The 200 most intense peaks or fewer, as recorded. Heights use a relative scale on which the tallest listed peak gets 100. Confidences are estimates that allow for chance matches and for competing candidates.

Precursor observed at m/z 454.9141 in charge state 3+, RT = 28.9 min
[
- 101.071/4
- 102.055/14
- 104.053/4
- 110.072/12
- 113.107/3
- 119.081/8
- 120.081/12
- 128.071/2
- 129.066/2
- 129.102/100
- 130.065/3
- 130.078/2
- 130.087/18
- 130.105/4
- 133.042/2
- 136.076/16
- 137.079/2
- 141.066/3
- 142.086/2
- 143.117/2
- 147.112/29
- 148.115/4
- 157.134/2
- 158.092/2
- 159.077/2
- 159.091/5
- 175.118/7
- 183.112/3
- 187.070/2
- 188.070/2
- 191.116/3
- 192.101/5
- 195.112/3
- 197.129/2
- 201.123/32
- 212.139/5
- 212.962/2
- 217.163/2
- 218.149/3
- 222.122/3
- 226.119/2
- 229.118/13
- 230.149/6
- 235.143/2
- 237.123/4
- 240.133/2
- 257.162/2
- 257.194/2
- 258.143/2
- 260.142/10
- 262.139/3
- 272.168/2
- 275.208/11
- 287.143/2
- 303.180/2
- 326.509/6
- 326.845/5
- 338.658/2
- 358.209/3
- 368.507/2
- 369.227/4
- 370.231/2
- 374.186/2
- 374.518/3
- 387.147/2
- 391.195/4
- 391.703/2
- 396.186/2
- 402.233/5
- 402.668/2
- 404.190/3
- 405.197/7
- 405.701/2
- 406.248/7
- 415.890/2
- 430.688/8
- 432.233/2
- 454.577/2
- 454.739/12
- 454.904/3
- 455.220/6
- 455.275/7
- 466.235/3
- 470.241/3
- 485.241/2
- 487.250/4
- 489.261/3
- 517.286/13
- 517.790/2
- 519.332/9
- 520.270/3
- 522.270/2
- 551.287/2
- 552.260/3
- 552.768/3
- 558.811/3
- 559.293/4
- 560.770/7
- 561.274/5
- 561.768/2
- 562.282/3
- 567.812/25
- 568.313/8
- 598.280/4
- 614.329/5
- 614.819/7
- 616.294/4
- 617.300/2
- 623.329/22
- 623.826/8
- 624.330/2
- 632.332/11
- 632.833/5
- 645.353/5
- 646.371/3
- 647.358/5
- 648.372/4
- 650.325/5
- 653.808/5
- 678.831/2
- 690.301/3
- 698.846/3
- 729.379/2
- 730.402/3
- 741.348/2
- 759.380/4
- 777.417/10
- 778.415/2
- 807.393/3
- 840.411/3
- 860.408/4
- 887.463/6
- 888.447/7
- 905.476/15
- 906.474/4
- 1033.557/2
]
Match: VETKQEEIMKK
How sure: near certain
Alternatives: none
Modified residues: none
Elemental formula: C58H103N15O20S
Calculated mass: 1361.7225 Da
Precursor error: -1.5 ppm
Explained intensity: 52%
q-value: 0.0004
Taxon: Mus musculus
Precursor neutral mass: 1361.720 Da
Ion assignments:
* 101.07 = imm. Q
* 102.06 = imm. E
* 104.05 = imm. M
* 129.10 = y1-H2O
* 130.09 = y1-NH3
* 147.11 = y1
* 148.12 = y1 isotope
* 195.11 = y3-NH3++
* 201.12 = a2
* 229.12 = b2
* 275.21 = y2
* 358.21 = TKQ internal
* 406.25 = y3
* 470.24 = b8-H2O++
* 487.25 = ETKQ internal
* 517.29 = y8++
* 517.79 = y8++ isotope
* 519.33 = y4
* 558.81 = y9-H2O++
* 567.81 = y9++
* 568.31 = y9++ isotope
* 623.33 = y10-H2O++
* 623.83 = y10-H2O++ isotope
* 624.33 = y10-H2O++ 2nd isotope
* 632.33 = y10++
* 632.83 = y10++ isotope
* 648.37 = y5
* 777.42 = y6
* 778.42 = y6 isotope
* 887.46 = y7-H2O
* 888.45 = y7-NH3
* 905.48 = y7
* 906.47 = y7 isotope

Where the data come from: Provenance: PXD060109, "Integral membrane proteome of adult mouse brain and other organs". The origin of the sample is Mus musculus. Recorded for this sample: genotype: wild type; material: heart; extract: integral membrane fraction (carbonate-extracted); time: adult. Protein digestion was performed with trypsin.